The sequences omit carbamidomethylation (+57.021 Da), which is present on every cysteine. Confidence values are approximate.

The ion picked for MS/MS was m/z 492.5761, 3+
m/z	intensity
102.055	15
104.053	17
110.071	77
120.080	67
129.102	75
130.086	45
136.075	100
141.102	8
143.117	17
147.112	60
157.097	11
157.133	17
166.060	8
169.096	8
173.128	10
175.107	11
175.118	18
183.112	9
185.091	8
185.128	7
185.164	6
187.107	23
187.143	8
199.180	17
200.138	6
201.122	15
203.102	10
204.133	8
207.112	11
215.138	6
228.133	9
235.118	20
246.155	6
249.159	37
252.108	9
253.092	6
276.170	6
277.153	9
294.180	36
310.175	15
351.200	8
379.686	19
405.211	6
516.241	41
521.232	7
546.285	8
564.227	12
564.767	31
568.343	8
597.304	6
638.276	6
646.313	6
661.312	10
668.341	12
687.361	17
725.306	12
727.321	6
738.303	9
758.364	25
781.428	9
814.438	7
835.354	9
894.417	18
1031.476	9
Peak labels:
m/z 147.112: y(1)
m/z 294.180: y(2)
m/z 894.417: y(7)
m/z 1031.476: y(8)
m/z 516.241: y(8) 2+
m/z 564.767: y(9) 2+
m/z 277.153: b(2)
m/z 129.102: y(1)-H2O
m/z 130.086: y(1)-NH3
m/z 276.170: y(2)-H2O
m/z 405.211: y(3)-H2O
m/z 249.159: a(2)
m/z 141.102: int AP-CO
m/z 169.096: int AP
m/z 235.118: int PH
m/z 252.108: int HN
m/z 102.055: Imm-E
m/z 110.071: Imm-H
m/z 120.080: Imm-F
m/z 136.075: Imm-Y
Call: LYAPHNDEIEFK (prob. 99%)
Monoisotopic mass: 1474.7092 Da; Precursor error: -1.9 ppm; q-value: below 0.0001; Neutral mass: 1474.706 Da

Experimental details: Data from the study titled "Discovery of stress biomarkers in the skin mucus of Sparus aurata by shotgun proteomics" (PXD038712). The biological source of the sample is Sparus aurata. Sample conditions: material: skin mucus; treatment: hypoxia. The peptides result from digestion with trypsin. Acquisition was done on Q Exactive.